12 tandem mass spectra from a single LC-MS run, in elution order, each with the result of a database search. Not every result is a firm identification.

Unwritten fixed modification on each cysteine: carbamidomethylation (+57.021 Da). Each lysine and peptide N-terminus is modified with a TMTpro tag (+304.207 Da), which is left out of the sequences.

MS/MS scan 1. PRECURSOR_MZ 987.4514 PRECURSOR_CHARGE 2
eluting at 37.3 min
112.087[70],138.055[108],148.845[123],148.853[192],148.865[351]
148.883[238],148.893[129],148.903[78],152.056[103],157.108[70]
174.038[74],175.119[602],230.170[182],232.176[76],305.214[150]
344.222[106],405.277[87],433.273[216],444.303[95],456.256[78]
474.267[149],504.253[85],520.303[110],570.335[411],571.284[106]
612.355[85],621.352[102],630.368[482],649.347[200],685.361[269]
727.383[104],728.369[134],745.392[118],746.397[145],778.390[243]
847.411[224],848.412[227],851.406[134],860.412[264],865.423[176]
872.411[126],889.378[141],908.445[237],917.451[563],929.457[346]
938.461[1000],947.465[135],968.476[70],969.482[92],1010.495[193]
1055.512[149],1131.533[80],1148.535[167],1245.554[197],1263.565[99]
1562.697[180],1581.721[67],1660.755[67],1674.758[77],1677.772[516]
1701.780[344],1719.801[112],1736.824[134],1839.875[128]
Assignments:
m/z 175.119: y1 +R
m/z 444.303: y3 +LR
m/z 630.368: y5 +GE
m/z 745.392: y6 +D
m/z 860.412: y7 +D
m/z 433.273: b1 +Q
m/z 520.303: b2 +S
m/z 649.347: b3 +E
m/z 778.390: b4 +E
m/z 157.108: y1-H2O
m/z 612.355: y5-H2O
m/z 727.383: y6-H2O
m/z 728.369: y6-NH3
m/z 1010.495: y9-H2O
m/z 847.411: b5-H3PO4
m/z 1245.554: b9-H3PO4
m/z 405.277: a1
m/z 621.352: a3
m/z 456.256: int. GELR
m/z 112.087: R-NH3 immonium
m/z 305.214: cleaved tag
m/z 746.397: y6 isotope
m/z 848.412: b5-H3PO4 isotope
Call: QSEES(+79.97)PADDGELRR isolated at M+1 (confidence 99%)
Modified residues: phosphorylation on S5; Theoretical neutral mass: 1971.8860 Da; Bonds covered: 9 of 13; From protein: Transcriptional regulator ATRX (Atrx, Q61687); Position in protein: 1286-1299

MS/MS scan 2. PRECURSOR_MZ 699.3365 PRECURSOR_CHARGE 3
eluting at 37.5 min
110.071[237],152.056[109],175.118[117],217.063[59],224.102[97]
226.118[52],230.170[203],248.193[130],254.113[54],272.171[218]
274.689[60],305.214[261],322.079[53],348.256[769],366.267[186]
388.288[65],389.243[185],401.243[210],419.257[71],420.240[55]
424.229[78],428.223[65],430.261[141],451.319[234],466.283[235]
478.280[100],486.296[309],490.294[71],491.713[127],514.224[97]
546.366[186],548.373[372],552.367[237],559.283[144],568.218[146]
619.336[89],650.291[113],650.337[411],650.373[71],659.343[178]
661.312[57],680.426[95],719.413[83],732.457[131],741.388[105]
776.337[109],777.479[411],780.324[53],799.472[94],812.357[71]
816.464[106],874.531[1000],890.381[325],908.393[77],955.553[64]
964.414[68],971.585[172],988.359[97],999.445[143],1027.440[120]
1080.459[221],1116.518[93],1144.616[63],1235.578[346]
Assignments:
m/z 451.319: y1 +K
m/z 552.367: y2 +T
m/z 680.426: y3 +Q
m/z 777.479: y4 +P
m/z 389.243: y4^2
m/z 874.531: y5 +P
m/z 971.585: y6 +P
m/z 486.296: y6^2
m/z 988.359: b6
m/z 661.312: b4-H3PO4
m/z 776.337: b5-H3PO4
m/z 890.381: b6-H3PO4
m/z 1027.440: b7-H3PO4
m/z 514.224: b7-H3PO4^2
m/z 110.071: H immonium
m/z 305.214: cleaved tag
Call: GS(+79.97)DDDNHPPPQTK (confidence 99%)
Modified residues: phosphorylation on S2; Theoretical neutral mass: 2094.9869 Da; Bonds covered: 7 of 12; From protein: Protein FAM104A (Vcf1, Q3TYF6); Position in protein: 82-94

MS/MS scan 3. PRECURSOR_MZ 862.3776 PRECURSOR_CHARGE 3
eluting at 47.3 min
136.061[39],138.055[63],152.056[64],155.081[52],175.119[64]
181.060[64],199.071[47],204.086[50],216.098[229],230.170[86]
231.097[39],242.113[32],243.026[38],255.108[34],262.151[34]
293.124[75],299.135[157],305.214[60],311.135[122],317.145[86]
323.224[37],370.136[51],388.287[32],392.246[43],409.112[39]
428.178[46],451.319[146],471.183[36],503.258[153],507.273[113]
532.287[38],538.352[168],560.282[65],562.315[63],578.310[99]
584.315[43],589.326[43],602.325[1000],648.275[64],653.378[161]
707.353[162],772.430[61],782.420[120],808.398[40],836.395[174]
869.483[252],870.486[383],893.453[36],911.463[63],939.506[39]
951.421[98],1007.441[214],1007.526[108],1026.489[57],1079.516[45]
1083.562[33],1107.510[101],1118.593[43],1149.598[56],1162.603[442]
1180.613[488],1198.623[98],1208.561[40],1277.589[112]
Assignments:
m/z 175.119: y1 +R
m/z 503.258: y5
m/z 392.246: b1 +S
m/z 589.326: b3-H3PO4
m/z 1277.589: b10-H3PO4
m/z 305.214: cleaved tag
Call: SQS(+79.97)PAASDCSSSSSSASLPSSGR isolated at M+1 (confidence 15%); GERHGS(+79.97)SSGSSSHYGQHGSGSR (confidence 10%); SQSPAASDCSSSSSS(+79.97)ASLPSSGR isolated at M+1 (confidence 10%); SQSPAASDCSSSSSSAS(+79.97)LPSSGR isolated at M+1 (confidence 5%)

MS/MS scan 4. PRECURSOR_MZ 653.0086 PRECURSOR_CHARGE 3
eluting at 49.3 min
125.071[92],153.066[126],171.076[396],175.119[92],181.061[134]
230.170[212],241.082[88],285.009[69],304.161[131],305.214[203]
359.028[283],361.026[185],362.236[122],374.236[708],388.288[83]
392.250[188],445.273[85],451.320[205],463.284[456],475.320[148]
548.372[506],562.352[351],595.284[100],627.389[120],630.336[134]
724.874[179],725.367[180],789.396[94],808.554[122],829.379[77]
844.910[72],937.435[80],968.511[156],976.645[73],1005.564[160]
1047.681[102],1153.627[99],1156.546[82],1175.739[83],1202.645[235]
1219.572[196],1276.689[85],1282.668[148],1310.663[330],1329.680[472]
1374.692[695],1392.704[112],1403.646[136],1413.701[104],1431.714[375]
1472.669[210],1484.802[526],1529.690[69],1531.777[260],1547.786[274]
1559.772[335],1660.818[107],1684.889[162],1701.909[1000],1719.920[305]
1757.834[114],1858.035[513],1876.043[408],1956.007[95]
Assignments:
m/z 451.320: y1 +K
m/z 548.372: y2 +P
m/z 1484.802: y10
m/z 725.367: b3 +S(+79.97)PR
m/z 627.389: b3-H3PO4
m/z 968.511: b6-H3PO4
m/z 1310.663: b9-H3PO4
m/z 1956.007: prec
m/z 305.214: cleaved tag
Call: S(+79.97)PRPEDNVEPK isolated at M+1 (confidence 99%)
Modified residues: phosphorylation on S1; Theoretical neutral mass: 1955.0011 Da; Bonds covered: 4 of 10; From protein: Protein Shroom2 (Shroom2, A2ALU4); Position in protein: 285-295

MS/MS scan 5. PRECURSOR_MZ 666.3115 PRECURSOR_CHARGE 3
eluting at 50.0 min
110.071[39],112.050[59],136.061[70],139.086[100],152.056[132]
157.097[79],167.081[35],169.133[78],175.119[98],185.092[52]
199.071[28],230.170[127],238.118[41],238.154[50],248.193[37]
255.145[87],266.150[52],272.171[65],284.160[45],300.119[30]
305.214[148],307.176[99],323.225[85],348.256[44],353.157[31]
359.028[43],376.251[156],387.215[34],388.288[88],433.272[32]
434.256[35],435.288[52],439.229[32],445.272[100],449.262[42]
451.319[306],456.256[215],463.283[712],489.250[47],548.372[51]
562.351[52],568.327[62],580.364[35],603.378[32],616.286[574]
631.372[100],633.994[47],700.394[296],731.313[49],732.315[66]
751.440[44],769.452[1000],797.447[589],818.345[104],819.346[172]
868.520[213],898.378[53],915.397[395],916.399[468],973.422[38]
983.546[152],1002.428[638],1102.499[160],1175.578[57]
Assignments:
m/z 175.119: y1 +R
m/z 272.171: y2 +P
m/z 456.256: y4 +PS
m/z 616.286: y5 +C
m/z 731.313: y6 +D
m/z 818.345: y7 +S
m/z 915.397: y8 +P
m/z 1002.428: y9 +S
m/z 376.251: b1 +A
m/z 463.283: b2 +S
m/z 631.372: b4 +PA
m/z 255.145: y2-NH3
m/z 439.229: y4-NH3
m/z 898.378: y8-NH3
m/z 445.272: b2-H2O
m/z 700.394: b5-H3PO4
m/z 797.447: b6-H3PO4
m/z 983.546: b8-H3PO4
m/z 348.256: a1
m/z 435.288: a2
m/z 603.378: a4
m/z 157.097: int. SP-CO
m/z 167.081: int. SP-H2O
m/z 185.092: int. SP
m/z 266.150: int. PVS-H2O
m/z 284.160: int. PVS
m/z 300.119: int. PSD
m/z 305.214: cleaved tag
m/z 732.315: y6 isotope
m/z 819.346: y7 isotope
m/z 916.399: y8 isotope
Call: ASPAS(+79.97)PVSPSDCPSPR isolated at M+1 (confidence 99%)
Modified residues: phosphorylation on S5; Theoretical neutral mass: 1994.9093 Da; Bonds covered: 11 of 15; From protein: SAM and SH3 domain-containing protein 1 (Sash1, P59808); Position in protein: 1007-1022

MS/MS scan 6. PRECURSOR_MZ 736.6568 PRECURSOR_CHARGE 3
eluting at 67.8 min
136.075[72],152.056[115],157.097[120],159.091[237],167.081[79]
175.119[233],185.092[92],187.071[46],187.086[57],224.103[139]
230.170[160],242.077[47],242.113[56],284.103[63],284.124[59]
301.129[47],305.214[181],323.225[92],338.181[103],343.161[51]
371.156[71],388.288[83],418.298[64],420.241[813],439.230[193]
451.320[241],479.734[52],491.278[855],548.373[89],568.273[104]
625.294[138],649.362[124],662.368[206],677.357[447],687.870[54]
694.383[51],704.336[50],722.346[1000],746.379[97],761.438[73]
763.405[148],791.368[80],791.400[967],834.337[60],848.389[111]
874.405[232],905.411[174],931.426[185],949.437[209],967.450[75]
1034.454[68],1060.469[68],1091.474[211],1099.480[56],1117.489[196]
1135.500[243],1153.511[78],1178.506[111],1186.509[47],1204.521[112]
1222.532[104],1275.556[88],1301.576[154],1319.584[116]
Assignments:
m/z 175.119: y1 +R
m/z 338.181: y2 +Y
m/z 439.230: y3 +T
m/z 568.273: y4 +E
m/z 625.294: y5 +G
m/z 722.346: y6 +P
m/z 967.450: y9 +GTS
m/z 1153.511: y11 +GE
m/z 420.241: b1 +N(+0.98)
m/z 491.278: b2 +A
m/z 677.357: b3 +W
m/z 791.400: b4 +N
m/z 704.336: y6-H2O
m/z 791.368: y7-H2O
m/z 949.437: y9-H2O
m/z 1135.500: y11-H2O
m/z 1222.532: y12-H3PO4
m/z 1319.584: y13-H3PO4
m/z 649.362: a3
m/z 763.405: a4
m/z 157.097: int. SP-CO
m/z 167.081: int. SP-H2O
m/z 185.092: int. SP
m/z 187.071: int. GE
m/z 224.103: int. SPG-H2O
m/z 242.113: int. SPG
m/z 284.124: int. PGE
m/z 301.129: int. WN
m/z 343.161: int. GTSP
m/z 371.156: int. SPGE
m/z 136.075: Y immonium
m/z 159.091: W immonium
m/z 305.214: cleaved tag
Call: N(+0.98)AWNPS(+79.97)GEGTSPGETYR (confidence 90%)
Modified residues: deamidation on N1 and phosphorylation on S6; Theoretical neutral mass: 2206.9493 Da; Bonds covered: 12 of 16; From protein: HIRA-interacting protein 3 (Hirip3, Q8BLH7); Position in protein: 554-570

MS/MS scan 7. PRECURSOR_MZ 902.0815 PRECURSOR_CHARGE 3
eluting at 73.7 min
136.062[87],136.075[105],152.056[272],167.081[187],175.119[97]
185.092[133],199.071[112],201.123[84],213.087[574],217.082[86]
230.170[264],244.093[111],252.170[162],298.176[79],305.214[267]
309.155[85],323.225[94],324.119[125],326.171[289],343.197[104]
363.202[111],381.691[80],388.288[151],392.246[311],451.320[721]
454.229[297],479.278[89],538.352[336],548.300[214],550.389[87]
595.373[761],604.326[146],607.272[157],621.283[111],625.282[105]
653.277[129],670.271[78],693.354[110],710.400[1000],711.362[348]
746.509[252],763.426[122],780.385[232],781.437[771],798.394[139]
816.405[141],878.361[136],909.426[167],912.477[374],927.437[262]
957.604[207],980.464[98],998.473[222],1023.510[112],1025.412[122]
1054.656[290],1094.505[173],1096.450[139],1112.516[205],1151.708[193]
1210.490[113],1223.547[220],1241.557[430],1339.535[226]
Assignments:
m/z 451.320: y1 +K
m/z 538.352: y2 +S
m/z 595.373: y3 +G
m/z 710.400: y4 +N(+0.98)
m/z 781.437: y5 +A
m/z 912.477: y6 +M
m/z 392.246: b1 +S
m/z 479.278: b2 +S
m/z 1025.412: b6
m/z 1096.450: b7 +A
m/z 1210.490: b8 +N
m/z 1339.535: b9 +E
m/z 763.426: y5-H2O
m/z 1023.510: y7-NH3
m/z 548.300: b3-H3PO4
m/z 711.362: b4-H3PO4
m/z 798.394: b5-H3PO4
m/z 878.361: b5-H2O
m/z 927.437: b6-H3PO4
m/z 998.473: b7-H3PO4
m/z 1112.516: b8-H3PO4
m/z 1241.557: b9-H3PO4
m/z 185.092: int. PD-CO
m/z 199.071: int. SE-H2O
m/z 213.087: int. PD
m/z 217.082: int. SE
m/z 244.093: int. NE
m/z 326.171: int. PDL
m/z 454.229: int. PDLQ
m/z 136.075: Y immonium
m/z 305.214: cleaved tag
Call: SSS(+79.97)YSEANEPDLQMAN(+0.98)GSK (confidence 90%)
Modified residues: phosphorylation on S3 and deamidation on N16; Theoretical neutral mass: 2703.2232 Da; Bonds covered: 12 of 18; From protein: Disabled homolog 2-interacting protein (Dab2ip, Q3UHC7); Position in protein: 726-744

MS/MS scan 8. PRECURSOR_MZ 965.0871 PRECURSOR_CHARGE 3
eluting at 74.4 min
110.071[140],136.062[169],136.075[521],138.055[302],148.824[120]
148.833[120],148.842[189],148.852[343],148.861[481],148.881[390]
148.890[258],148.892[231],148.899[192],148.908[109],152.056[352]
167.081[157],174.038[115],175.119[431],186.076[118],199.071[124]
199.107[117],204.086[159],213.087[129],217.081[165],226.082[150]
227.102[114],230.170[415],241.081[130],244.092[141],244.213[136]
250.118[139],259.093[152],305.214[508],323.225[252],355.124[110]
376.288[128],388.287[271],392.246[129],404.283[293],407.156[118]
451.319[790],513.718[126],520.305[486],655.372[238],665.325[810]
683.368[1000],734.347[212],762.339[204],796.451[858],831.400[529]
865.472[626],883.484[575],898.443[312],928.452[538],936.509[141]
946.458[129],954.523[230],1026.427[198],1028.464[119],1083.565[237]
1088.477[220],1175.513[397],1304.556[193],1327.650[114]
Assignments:
m/z 175.119: y1 +R
m/z 665.325: y5
m/z 1026.427: y8 +PPS(+79.97)
m/z 513.718: y8^2
m/z 392.246: b1 +S
m/z 520.305: b2 +Q
m/z 683.368: b3 +Y
m/z 796.451: b4 +L
m/z 883.484: b5 +S
m/z 954.523: b6 +A
m/z 1083.565: b7 +E
m/z 734.347: y6-H3PO4
m/z 831.400: y7-H3PO4
m/z 928.452: y8-H3PO4
m/z 1088.477: y9-H3PO4
m/z 1175.513: y10-H3PO4
m/z 1304.556: y11-H3PO4
m/z 865.472: b5-H2O
m/z 936.509: b6-H2O
m/z 655.372: a3
m/z 199.071: int. ES-H2O
m/z 217.081: int. ES
m/z 226.082: int. EN-H2O
m/z 241.081: int. EE-H2O
m/z 244.092: int. EN
m/z 259.093: int. EE
m/z 407.156: int. ENY
m/z 136.075: Y immonium
m/z 305.214: cleaved tag
Call: SQYLSAEENYESCPPS(+79.97)PYTER isolated at M+2 (confidence 98%)
Modified residues: phosphorylation on S16; Theoretical neutral mass: 2890.2329 Da; Bonds covered: 10 of 20; From protein: Low-density lipoprotein receptor-related protein 6 (Lrp6, O88572); Position in protein: 1575-1595

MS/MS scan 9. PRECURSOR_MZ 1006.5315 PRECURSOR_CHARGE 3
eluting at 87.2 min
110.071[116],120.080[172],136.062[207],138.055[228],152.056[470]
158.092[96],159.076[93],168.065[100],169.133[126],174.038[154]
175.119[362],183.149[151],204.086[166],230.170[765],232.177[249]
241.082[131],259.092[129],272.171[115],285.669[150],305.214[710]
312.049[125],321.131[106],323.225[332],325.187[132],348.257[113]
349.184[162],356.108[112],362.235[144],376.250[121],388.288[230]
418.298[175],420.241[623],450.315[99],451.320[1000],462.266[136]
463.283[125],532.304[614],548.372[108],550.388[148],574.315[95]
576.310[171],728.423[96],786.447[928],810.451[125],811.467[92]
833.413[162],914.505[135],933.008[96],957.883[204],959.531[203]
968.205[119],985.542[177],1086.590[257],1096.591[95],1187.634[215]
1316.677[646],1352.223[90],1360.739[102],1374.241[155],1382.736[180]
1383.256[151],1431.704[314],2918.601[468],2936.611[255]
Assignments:
m/z 175.119: y1 +R
m/z 349.184: y3 +SS
m/z 462.266: y4 +L
m/z 576.310: y5 +N
m/z 786.447: y7 +PL
m/z 914.505: y8 +Q
m/z 985.542: y9 +A
m/z 1086.590: y10 +T
m/z 1187.634: y11 +T
m/z 1316.677: y12 +E
m/z 1431.704: y13 +D
m/z 1096.591: y17^2
m/z 362.235: b1 +G
m/z 463.283: b2 +T
m/z 158.092: y1-NH3
m/z 532.304: b3-H3PO4
m/z 728.423: b5-H3PO4
m/z 325.187: int. PLN
m/z 305.214: cleaved tag
Call: GTS(+79.97)PVTQVKDETTAQPLNLSSR (confidence 99%)
Modified residues: phosphorylation on S3; Theoretical neutral mass: 3016.5727 Da; Bonds covered: 14 of 21; From protein: Transcription factor SOX-6 (Sox6, P40645); Position in protein: 409-430

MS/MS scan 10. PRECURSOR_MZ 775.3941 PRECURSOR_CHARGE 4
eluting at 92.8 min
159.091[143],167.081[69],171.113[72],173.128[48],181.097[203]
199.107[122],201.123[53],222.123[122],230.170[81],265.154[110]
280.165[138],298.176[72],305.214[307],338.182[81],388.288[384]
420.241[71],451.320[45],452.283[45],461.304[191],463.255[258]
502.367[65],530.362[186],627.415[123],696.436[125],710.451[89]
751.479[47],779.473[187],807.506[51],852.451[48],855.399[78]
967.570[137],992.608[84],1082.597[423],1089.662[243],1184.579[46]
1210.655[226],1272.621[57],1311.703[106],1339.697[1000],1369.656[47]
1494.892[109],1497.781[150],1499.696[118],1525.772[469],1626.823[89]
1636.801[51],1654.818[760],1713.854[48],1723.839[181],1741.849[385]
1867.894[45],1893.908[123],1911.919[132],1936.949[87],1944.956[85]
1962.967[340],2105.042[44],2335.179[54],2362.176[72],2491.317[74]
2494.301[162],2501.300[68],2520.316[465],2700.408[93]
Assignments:
m/z 265.154: y2 +VF
m/z 463.255: y4 +PT
m/z 992.608: y6 +PK
m/z 1089.662: y7 +P
m/z 420.241: b1 +D
m/z 967.570: b3 +KD
m/z 1082.597: b4 +D
m/z 1210.655: b5 +Q
m/z 1339.697: b6 +E
m/z 1525.772: b7 +W
m/z 1654.818: b8 +E
m/z 1741.849: b9 +S
m/z 1636.801: b8-H2O
m/z 1723.839: b9-H2O
m/z 1911.919: b11-H3PO4
m/z 1311.703: a6
m/z 1497.781: a7
m/z 1626.823: a8
m/z 1713.854: a9
m/z 171.113: int. PT-CO
m/z 173.128: int. TV-CO
m/z 181.097: int. PT-H2O
m/z 199.107: int. PT
m/z 201.123: int. TV
m/z 280.165: int. PTV-H2O
m/z 298.176: int. PTV
m/z 502.367: int. PK-CO
m/z 530.362: int. PK
m/z 627.415: int. PPK
m/z 159.091: W immonium
m/z 305.214: cleaved tag
Call: DKDDQEWESTS(+79.97)PPKPTVF (confidence 90%); DKDDQEWEST(+79.97)SPPKPTVF (confidence 5%)
Modified residues: phosphorylation on S11; Theoretical neutral mass: 3097.5467 Da; Bonds covered: 12 of 17; From protein: Death-associated protein 1 (Dap, Q91XC8); Position in protein: 41-58

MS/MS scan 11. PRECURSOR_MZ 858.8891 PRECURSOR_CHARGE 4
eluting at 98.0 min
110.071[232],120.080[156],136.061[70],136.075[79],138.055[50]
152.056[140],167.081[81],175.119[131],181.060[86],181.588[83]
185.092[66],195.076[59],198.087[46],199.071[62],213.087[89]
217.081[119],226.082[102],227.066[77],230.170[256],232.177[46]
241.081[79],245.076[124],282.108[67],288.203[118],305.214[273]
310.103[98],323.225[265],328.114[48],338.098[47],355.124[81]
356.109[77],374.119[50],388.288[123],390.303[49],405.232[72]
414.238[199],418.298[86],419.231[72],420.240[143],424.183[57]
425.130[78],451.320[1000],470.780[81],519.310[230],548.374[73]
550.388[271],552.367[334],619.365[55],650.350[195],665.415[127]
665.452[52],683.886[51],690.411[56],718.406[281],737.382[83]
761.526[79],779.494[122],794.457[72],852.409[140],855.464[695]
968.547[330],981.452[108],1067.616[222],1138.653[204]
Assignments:
m/z 451.320: y1 +K
m/z 552.367: y2 +T
m/z 665.452: y3 +I
m/z 779.494: y4 +N
m/z 420.240: b1 +D
m/z 519.310: b2 +V
m/z 650.350: b3 +M
m/z 737.382: b4 +S
m/z 852.409: b5 +D
m/z 981.452: b6 +E
m/z 120.080: F immonium
m/z 305.214: cleaved tag
Call: DVMSDETN(+0.98)NEETES(+79.97)PSQEFVNITK (confidence 35%); DVMSDETNN(+0.98)EETES(+79.97)PSQEFVNITK (confidence 35%); DVMSDETNNEETES(+79.97)PSQ(+0.98)EFVNITK (confidence 10%)

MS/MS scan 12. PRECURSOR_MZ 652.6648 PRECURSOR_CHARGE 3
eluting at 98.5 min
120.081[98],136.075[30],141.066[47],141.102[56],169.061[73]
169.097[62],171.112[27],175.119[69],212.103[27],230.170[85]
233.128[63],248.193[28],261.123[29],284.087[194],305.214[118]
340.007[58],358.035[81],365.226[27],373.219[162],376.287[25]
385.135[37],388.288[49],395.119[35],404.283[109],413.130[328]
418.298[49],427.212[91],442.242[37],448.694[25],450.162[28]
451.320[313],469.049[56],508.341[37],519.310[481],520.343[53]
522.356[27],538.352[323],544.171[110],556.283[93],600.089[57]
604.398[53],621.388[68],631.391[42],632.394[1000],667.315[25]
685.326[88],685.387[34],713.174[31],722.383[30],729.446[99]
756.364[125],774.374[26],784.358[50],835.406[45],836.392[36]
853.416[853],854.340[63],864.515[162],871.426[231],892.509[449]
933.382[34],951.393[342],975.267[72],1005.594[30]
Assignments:
m/z 175.119: y1 +R
m/z 373.219: y3 +PT
m/z 854.340: y7
m/z 951.393: y8 +P
m/z 404.283: b1 +V
m/z 519.310: b2 +D
m/z 632.394: b3 +L
m/z 729.446: b4 +P
m/z 892.509: b5 +Y
m/z 1005.594: b6 +I
m/z 442.242: y4-H3PO4
m/z 556.283: y5-H3PO4
m/z 685.326: y6-H3PO4
m/z 756.364: y7-H3PO4
m/z 853.416: y8-H3PO4
m/z 933.382: y8-H2O
m/z 427.212: y8-H3PO4^2
m/z 376.287: a1
m/z 604.398: a3
m/z 864.515: a5
m/z 141.102: int. PA-CO
m/z 169.097: int. PA
m/z 233.128: int. PY-CO
m/z 261.123: int. PY
m/z 136.075: Y immonium
m/z 305.214: cleaved tag
Call: VDLPYIPAENS(+79.97)PTR (confidence 99%)
Modified residues: phosphorylation on S11; Theoretical neutral mass: 1954.9726 Da; Bonds covered: 9 of 13; From protein: ATP-dependent RNA helicase DDX42 (Ddx42, Q810A7); Position in protein: 86-99

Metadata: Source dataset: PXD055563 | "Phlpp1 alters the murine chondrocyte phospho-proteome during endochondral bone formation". Species: Mus musculus. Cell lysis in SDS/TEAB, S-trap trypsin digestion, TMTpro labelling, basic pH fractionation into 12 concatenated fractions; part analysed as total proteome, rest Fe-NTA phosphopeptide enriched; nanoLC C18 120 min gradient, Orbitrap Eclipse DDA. Sample conditions: material: chondrocytes; extract: phosphopeptide enriched (Fe-NTA); fraction: 09. Digested with trypsin.